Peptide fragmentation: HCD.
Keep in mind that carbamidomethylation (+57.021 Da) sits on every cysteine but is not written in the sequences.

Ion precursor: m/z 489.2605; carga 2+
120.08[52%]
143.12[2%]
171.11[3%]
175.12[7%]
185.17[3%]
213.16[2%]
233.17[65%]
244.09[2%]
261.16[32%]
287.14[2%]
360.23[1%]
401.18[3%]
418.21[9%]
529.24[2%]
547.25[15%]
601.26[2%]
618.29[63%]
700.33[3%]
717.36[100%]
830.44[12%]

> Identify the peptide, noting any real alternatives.
#1 FLVAENER [99%]

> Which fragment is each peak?
y1 175.12 | y3 418.21 | y4 547.25 | y5 618.29 | y6 717.36 | y7 830.44 | b2 261.16 | b3 360.23 | y2-NH3 287.14 | y3-NH3 401.18 | y4-H2O 529.24 | y5-NH3 601.26 | y6-NH3 700.33 | a2 233.17 | internal-VA-CO 143.12 | internal-VA 171.11 | internal-LV-CO 185.17 | internal-LV 213.16 | internal-EN 244.09 | F immonium 120.08

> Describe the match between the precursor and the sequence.
The calculated value is m/z 489.2562, and the resulting error is +8.8 ppm.